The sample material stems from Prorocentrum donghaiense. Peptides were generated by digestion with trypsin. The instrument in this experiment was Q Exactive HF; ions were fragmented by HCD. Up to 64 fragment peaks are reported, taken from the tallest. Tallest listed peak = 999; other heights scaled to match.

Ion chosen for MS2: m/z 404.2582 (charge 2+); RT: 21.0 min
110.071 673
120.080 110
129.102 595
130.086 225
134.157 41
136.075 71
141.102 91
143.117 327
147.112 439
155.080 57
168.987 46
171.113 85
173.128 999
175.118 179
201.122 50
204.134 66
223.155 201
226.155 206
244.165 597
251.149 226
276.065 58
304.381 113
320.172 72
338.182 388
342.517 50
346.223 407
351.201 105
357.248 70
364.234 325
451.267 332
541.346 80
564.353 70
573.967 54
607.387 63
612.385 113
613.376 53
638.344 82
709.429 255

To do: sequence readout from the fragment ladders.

Taking the precursor at m/z 404.2582 with its charge of 2+, we get a neutral mass of 806.502 Da.

y series from the C-terminal end, starting value H2O + H+ (19.018):
y1 147.112: +128.094 = K
y2 244.165: +97.053 = P
y3 357.248: +113.083 = L/I
y5 607.387: +250.139 = a mass that would fit H + L/I
Spacing between the final y ion and MH+: 200.12 = a mass that would fit L/I + S, or T + V

Reading the b ions from the N-terminus, with a proton (1.007) as the start:
b2 201.122: +200.115 = a mass that would fit L/I + S, or T + V
b3 338.182: +137.060 = H
b4 451.267: +113.085 = L/I
b5 564.353: +113.086 = L/I
Final b -> MH+ less water: 225.15 = a mass that would fit K + P

What the steps support is <gap 200.115>HLLPK; they leave the rest open. L stands for leucine or isoleucine, which have the same mass.

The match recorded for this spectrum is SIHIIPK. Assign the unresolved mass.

200.115 Da is SI, whose residues add up to 200.116.
Calculated mass 806.501 Da; observed 806.502 Da.

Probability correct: 95%
Matched peaks: 110.071 [immonium H], 129.102 [y1-18], 130.086 [y1-17], 147.112 [y1], 173.128 [a2], 201.122 [b2], 223.155 [internal IH-28], 226.155 [y2-18], 244.165 [y2], 251.149 [internal IH], 320.172 [b3-18], 338.182 [b3], 357.248 [y3], 364.234 [internal IHI], 451.267 [b4], 564.353 [b5], 607.387 [y5]